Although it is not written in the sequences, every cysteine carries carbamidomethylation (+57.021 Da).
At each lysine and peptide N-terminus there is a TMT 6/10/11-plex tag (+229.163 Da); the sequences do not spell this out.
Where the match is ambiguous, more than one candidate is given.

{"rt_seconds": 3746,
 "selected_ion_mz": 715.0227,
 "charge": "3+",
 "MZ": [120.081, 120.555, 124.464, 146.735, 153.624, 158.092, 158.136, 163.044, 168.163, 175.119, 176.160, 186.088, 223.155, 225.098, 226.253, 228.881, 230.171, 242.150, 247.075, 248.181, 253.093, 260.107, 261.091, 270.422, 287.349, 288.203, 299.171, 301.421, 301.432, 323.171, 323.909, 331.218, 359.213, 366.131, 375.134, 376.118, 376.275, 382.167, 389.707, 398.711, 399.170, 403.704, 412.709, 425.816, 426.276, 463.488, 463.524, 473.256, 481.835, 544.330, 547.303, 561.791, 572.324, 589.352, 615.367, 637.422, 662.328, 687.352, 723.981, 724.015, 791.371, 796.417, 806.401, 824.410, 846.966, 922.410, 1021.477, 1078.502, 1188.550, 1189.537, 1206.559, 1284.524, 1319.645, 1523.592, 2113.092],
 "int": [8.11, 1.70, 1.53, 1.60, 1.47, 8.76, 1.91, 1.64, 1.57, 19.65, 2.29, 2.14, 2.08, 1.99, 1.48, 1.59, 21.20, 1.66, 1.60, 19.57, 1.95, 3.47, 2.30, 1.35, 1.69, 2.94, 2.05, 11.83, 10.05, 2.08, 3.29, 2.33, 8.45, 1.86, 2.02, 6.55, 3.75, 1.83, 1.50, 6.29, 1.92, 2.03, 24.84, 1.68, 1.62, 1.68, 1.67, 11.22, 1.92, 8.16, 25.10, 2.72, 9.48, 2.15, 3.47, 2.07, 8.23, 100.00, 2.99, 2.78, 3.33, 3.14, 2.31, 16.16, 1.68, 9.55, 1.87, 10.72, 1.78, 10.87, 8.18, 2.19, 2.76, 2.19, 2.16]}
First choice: ENVDHIQGVMEDMQLR
Confidence in the match: 0.99
Calculated monoisotopic mass: 2142.0401 Da
Precursor error: +2.9 ppm
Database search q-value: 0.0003
Species: Mus musculus
Residues whose order the peaks leave open: M13-Q14
Ions assigned: y(1) 175.119; y(2) 288.203; y(4) 547.303; y(5) 662.328; y(6) 791.371; y(7) 922.410; y(8) 1021.477; y(9) 1078.502; y(10) 1206.559; y(11) 1319.645; b(1) 359.213; b(2) 473.256; b(3) 572.324; b(4) 687.352; b(5) 824.410; b(5)^2+ 412.709; b(8)^2+ 561.791; y(1)-NH3 158.092; y(10)-H2O 1188.550; y(10)-NH3 1189.537; b(5)-H2O 806.401; b(5)-H2O^2+ 403.704; a(1) 331.218; a(3) 544.330; a(5) 796.417; int. QG 186.088; int. DH-CO 225.098; int. IQ 242.150; int. DM 247.075; int. DH 253.093; int. MQ 260.107; int. ME 261.091; int. IQG 299.171; int. DMQ 375.134; int. MED 376.118; cleaved tag 230.171

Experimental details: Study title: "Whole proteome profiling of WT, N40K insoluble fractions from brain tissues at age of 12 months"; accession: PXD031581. The sample originates from Mus musculus. Experimental condition: run type: fraction series; material: hippocampus; time: 12 months of age; extract: RIPA-insoluble fraction (8 M urea, 2% SDS); tmt mix: wild type and N40K transgenic; fraction: 32. The peptides result from digestion with trypsin. The spectra come from Q Exactive HF, and fragmentation was by HCD.